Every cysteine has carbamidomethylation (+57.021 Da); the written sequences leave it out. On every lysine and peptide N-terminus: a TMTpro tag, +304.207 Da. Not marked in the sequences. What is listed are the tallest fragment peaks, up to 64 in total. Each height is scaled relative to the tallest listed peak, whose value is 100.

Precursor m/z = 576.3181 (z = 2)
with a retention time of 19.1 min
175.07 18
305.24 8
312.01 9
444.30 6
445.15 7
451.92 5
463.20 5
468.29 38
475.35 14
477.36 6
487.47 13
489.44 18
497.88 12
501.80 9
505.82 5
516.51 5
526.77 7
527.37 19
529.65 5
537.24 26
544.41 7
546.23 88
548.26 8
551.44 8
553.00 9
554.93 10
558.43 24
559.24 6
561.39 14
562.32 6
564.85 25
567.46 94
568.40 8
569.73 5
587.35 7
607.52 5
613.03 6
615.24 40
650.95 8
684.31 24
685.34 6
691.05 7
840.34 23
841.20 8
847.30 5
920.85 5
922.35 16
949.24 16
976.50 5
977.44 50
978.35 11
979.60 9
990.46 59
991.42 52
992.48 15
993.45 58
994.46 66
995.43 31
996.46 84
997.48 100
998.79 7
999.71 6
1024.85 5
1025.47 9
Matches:
#1 YFPGAHR (70%)
Measured neutral mass: 1150.622 Da
What each peak is: y1 175.07; y2 312.01; b1 468.29; b6 2+ 489.44; y5 537.24; prec-H2O 2+ 567.46; a2 587.35; b2 615.24; y6 684.31; y6 isotope 685.34; b5 840.34; b5 isotope 841.20; b6 977.44; b6 isotope 978.35

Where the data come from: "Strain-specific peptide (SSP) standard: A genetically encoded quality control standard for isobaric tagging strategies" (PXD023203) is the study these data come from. Sample from Mus musculus. Sample details: material: liver; mixed channels: liver from 8 mouse strains (129S1/SvImJ, A/J, C57BL/6J, CAST/EiJ, NOD/ShiLtJ, NZO/HlLtJ, PWK/PhJ, WSB/EiJ). enzyme=trypsin. The fragmentation method was CID, and the measurements were made on Orbitrap Eclipse. Fragments were measured at unit resolution, so match them within 0.5 m/z.